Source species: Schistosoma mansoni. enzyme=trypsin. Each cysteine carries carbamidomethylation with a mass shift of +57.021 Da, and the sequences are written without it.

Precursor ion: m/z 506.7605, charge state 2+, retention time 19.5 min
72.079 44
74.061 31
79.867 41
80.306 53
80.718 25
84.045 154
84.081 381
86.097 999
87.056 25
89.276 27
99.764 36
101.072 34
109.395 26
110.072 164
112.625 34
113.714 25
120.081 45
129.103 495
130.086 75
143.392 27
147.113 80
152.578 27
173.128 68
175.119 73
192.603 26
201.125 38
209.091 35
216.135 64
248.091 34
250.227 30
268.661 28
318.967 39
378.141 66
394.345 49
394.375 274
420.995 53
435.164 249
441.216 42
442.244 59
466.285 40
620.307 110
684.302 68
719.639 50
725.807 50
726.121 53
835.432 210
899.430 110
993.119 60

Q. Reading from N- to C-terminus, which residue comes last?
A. The residue is lysine (K).

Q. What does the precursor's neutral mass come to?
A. Take the m/z, subtract 1.00728, multiply what remains by 2, and you get 1011.506 Da.

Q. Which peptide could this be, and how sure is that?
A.
1. ISKNEFM(+15.99)K (prob. 98%)

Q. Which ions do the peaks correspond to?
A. 84.045 E-H2O immonium, 84.081 K-NH3 immonium, 86.097 L/I immonium, 87.056 N immonium, 120.081 F immonium, 129.103 y1-H2O+, 130.086 y1-NH3+, 147.113 y1+, 173.128 a2+, 201.125 b2+, 441.216 y3+, 620.307 y5-CH4SO+, 684.302 y5+, 835.432 y7-CH4SO+, 899.430 y7+